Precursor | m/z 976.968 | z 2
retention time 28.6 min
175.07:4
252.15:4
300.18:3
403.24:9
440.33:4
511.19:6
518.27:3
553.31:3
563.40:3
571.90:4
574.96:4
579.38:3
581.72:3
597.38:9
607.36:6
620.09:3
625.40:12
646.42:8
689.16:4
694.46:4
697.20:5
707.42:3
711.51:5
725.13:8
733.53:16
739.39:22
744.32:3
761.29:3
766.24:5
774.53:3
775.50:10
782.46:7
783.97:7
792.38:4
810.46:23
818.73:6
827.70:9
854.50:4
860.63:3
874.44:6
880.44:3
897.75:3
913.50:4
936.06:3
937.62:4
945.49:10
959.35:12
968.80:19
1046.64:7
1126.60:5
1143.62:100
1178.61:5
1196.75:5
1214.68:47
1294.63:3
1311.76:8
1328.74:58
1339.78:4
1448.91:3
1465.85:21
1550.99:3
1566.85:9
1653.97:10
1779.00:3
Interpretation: DAISTHNAPTAVEQDLDR [confident, 99%]
PTMs: none | Formula: C80H129N25O32 | Calculated mass: 1951.9235 Da | Intensity explained: 75% | Observed mass: 1951.921 Da
Interpreted peaks: 175.07 y1 | 403.24 y3 | 518.27 y4 | 646.42 y5 | 775.50 y6 | 874.44 y7 | 945.49 y8 | 1046.64 y9 | 1143.62 y10 | 1214.68 y11 | 1328.74 y12 | 1465.85 y13 | 733.53 y13^2 | 1566.85 y14 | 783.97 y14^2 | 1653.97 y15 | 827.70 y15^2 | 300.18 b3 | 625.40 b6 | 739.39 b7 | 810.46 b8 | 1178.61 b12 | 1779.00 b17 | 1126.60 y10-NH3 | 563.40 y10-H2O^2 | 1196.75 y11-H2O | 1311.76 y12-NH3 | 607.36 b6-H2O | 792.38 b8-H2O | 597.38 a6 | 711.51 a7 | 782.46 a8

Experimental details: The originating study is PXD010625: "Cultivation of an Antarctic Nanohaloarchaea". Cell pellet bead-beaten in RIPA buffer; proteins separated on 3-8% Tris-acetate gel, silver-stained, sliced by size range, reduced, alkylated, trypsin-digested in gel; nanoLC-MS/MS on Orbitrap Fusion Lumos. Experimental condition: run type: fraction series; organism: Candidatus Nanohaloarchaeum antarcticus with Halorubrum lacusprofundi (enrichment co-culture); material: cells (whole cell protein extract); extract: SDS-PAGE gel slice, in-gel trypsin digest; fraction: gel slice 175-315 kDa. The protease used was trypsin. Tandem mass spectra were obtained on Orbitrap Fusion Lumos. Fragments were measured at unit resolution, so match them within 0.5 m/z.